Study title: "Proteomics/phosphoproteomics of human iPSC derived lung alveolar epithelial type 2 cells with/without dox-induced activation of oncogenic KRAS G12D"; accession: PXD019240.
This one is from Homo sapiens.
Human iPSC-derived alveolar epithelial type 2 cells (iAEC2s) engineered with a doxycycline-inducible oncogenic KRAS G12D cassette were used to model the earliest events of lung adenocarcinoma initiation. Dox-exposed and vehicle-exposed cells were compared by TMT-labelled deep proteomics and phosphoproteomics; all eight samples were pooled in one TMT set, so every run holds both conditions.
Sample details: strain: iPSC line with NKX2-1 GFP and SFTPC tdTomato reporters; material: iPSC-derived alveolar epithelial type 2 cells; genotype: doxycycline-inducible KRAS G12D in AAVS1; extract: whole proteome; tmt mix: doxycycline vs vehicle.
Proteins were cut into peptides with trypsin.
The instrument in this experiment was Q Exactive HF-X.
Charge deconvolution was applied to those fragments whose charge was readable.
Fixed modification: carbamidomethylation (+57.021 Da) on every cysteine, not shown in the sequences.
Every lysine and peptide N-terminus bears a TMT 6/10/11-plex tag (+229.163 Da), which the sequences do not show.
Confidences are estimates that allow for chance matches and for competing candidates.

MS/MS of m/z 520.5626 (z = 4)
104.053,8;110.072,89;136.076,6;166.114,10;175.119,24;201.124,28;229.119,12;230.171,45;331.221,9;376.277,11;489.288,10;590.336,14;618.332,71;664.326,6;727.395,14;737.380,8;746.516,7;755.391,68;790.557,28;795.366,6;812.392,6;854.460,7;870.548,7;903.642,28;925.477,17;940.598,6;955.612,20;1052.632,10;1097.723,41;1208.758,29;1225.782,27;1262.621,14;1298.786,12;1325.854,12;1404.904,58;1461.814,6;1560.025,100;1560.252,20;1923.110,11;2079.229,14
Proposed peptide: SATEHVQGHLGKK [0.99]
Formula: C83[13C]12H158N23[15N]3O25 | Matched intensity: 55% | Backbone bonds with an ion: 8 of 12 | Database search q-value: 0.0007 | Precursor neutral mass: 2078.221 Da | Order not fixed by the main ion series: S1-T3, G8-H9, G11-K12
Matched peaks: immonium H (110.072), tag ion (230.171), y1 (376.277), b3 (489.288), a4 (590.336), b4 (618.332), a5 (727.395), b5-H2O (737.380), b5 (755.391), y3 (790.557), b6 (854.460), y4 (903.642), y6 (1097.723), y7-NH3 (1208.758), y7 (1225.782), p (2079.229)